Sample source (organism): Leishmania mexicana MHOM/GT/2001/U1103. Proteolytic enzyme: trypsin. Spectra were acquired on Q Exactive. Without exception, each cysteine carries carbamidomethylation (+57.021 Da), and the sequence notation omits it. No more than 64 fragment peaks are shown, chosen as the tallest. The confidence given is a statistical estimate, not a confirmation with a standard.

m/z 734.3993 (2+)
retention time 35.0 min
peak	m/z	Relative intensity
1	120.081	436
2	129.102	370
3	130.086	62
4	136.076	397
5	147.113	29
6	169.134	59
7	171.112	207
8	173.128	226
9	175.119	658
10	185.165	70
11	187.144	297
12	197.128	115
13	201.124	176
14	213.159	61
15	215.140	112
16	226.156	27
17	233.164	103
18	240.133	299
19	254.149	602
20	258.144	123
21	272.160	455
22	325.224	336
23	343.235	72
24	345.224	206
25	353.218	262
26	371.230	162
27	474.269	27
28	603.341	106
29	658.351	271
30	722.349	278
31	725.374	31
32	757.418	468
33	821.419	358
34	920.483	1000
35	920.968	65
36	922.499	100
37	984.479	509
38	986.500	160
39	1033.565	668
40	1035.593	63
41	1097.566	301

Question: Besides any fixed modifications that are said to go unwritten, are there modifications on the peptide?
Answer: Yes, the peptide has oxidation on M9.

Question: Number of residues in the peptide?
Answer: Number of residues: 13.

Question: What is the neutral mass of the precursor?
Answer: Multiplying (m/z − 1.00728) by 2 gives a neutral mass of 1466.784 Da.

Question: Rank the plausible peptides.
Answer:
* LGTVLYVTM(ox)EGLR	very strong

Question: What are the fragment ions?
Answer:
136.076	Imm-Y
171.112	b(2)
173.128	internal TV-CO
175.119	y(1)
185.165	internal VL-CO
201.124	internal TV
213.159	internal VL
240.133	internal GTV-H2O
254.149	b(3)-H2O
258.144	internal GTV
272.160	b(3)
343.235	a(4)
345.224	y(3)
353.218	b(4)-H2O
371.230	b(4)
474.269	y(4)
658.351	y(6)-CH4SO
722.349	y(6)
757.418	y(7)-CH4SO
821.419	y(7)
920.483	y(8)-CH4SO
984.479	y(8)
1033.565	y(9)-CH4SO
1097.566	y(9)

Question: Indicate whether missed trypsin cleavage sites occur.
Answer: There are none.

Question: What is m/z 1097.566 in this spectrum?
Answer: Peak m/z 1097.566 -> y(9): the last 9 residues (LYVTMEGLR), charge 1+.

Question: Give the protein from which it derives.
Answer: methionine--tRNA ligase (LMXM_21_0810, E9AV49), residues 663 to 675.